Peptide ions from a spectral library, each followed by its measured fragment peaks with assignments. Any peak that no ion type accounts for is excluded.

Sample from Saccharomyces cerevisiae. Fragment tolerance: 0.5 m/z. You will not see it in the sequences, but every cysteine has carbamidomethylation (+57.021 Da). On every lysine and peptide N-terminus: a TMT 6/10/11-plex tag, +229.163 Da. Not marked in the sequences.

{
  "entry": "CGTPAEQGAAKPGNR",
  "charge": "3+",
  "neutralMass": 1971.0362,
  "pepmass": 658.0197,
  "peak_list": [[362.15, 107, "a1"], [390.05, 149, "b1"], [426.17, 260, "y4-17"], [443.14, 926, "y4"], [444.14, 185, "y4+i"], [447.18, 70, "b2"], [500.57, 211, "y8(2+)"], [516.24, 193, "b8(2+)"], [548.20, 551, "b3"], [549.36, 107, "b3+i"], [564.51, 999, "y9(2+)"], [712.76, 322, "y12(2+)"], [716.23, 174, "b5"], [765.21, 962, "b11(2+)"], [792.02, 391, "y14(2+)"], [845.34, 535, "b6"], [846.28, 265, "b6+i"], [899.61, 635, "b14(2+)"], [999.50, 132, "y8"], [1000.50, 74, "y8+i"]]
}
Match probability: 99%

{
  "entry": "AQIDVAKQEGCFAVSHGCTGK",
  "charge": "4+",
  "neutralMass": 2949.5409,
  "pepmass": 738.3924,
  "peak_list": [[429.23, 72, "b2"], [433.33, 268, "y2"], [444.90, 311, "y6(2+)"], [488.48, 214, "y7(2+)"], [534.38, 375, "y3"], [535.43, 56, "y3+i"], [593.22, 366, "b7(2+)"], [657.32, 793, "b4"], [694.46, 486, "y4"], [695.55, 79, "y4+i"], [721.76, 469, "b9(2+)"], [751.47, 999, "y5"], [752.52, 301, "y5+i"], [753.48, 323, "b17(3+)"], [756.37, 117, "b5"], [765.80, 708, "y17(3+)"], [806.73, 371, "b18(3+)"], [820.15, 57, "y13(2+)"], [830.37, 411, "b11(2+)"], [888.48, 182, "y6"], [903.84, 395, "b12(2+)"], [938.87, 343, "b13(2+)"], [975.29, 284, "y7"]]
}
Match probability: 99%

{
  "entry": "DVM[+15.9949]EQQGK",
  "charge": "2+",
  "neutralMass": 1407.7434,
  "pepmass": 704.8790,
  "peak_list": [[433.45, 246, "y2"], [444.40, 214, "b2"], [561.59, 166, "y3"], [689.51, 310, "y4"], [696.14, 999, "prec-18(2+)"], [720.35, 128, "b4"], [818.47, 196, "y5"], [848.49, 111, "b5"], [965.42, 121, "y6"], [1064.62, 157, "y7"]]
}
Match probability: 99%